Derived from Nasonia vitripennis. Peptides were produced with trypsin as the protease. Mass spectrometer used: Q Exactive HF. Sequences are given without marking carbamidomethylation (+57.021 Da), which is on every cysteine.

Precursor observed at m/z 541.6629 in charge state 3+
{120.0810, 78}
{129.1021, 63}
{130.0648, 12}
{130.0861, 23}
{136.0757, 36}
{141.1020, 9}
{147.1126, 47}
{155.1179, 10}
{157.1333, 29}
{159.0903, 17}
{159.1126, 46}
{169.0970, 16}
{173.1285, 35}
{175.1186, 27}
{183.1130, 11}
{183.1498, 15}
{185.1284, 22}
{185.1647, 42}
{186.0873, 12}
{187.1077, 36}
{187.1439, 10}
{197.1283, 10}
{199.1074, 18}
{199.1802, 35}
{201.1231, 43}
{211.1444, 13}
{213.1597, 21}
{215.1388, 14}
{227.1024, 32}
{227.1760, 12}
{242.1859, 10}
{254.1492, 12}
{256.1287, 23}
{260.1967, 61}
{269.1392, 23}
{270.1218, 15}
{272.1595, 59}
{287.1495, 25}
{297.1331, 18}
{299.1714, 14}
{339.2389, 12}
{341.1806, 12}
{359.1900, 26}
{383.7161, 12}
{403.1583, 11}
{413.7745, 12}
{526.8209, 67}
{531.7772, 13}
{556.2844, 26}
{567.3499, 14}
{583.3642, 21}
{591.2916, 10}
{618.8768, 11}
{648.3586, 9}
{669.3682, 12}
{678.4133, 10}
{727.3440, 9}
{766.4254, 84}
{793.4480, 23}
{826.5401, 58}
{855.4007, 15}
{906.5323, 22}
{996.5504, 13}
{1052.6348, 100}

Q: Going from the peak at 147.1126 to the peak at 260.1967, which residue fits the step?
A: It works out to 113.0841, which fits leucine or isoleucine (L/I) (residue mass 113.0841).

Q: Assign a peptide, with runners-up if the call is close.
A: VSSLALPEPLKIDIK [very high]

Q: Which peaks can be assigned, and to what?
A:
m/z 129.1021: y1-H2O
m/z 130.0861: y1-NH3
m/z 147.1126: y1
m/z 159.1126: a2
m/z 169.0970: b2-H2O
m/z 187.1077: b2
m/z 242.1859: y2-H2O
m/z 254.1492: internal-SLA-H2O
m/z 256.1287: b3-H2O
m/z 260.1967: y2
m/z 272.1595: internal-SLA
m/z 339.2389: internal-PLK
m/z 359.1900: internal-SSLA
m/z 413.7745: y7^2+
m/z 526.8209: y9^2+
m/z 567.3499: internal-PLKID
m/z 583.3642: y10^2+
m/z 618.8768: y11^2+
m/z 678.4133: internal-PEPLKI
m/z 826.5401: y7
m/z 1052.6348: y9

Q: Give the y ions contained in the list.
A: y1, y2, y7, y9, y10 and y11.

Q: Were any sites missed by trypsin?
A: Cleavage did not occur after K11; the total is 1.

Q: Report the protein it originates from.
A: Ig-like domain-containing protein (A0A7M7QIL9), residues 256 to 270; number of other genes with the same peptide: 2.